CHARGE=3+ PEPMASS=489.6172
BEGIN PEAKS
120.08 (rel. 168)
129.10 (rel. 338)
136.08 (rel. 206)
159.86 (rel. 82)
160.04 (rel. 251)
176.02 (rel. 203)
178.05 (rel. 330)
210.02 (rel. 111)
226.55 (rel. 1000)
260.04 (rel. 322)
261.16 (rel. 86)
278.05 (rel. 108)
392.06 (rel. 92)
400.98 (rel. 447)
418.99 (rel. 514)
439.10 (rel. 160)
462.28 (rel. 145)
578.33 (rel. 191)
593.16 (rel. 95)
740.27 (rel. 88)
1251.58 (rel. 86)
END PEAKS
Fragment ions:
mz,ion
261.16,y2
578.33,y5
129.10,y1-H2O
120.08,Imm-F
136.08,Imm-Y
Rank 1: IKKNEYLGFLNK (confidence 0.60)
Measured neutral mass: 1465.830 Da

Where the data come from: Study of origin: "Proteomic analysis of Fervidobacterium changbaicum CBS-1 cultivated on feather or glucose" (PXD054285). Source species: Fervidobacterium changbaicum. The sample: strain: CBS-1; genome: CP026721. Proteins were cut into peptides with trypsin. Instrument: Orbitrap Exploris 480.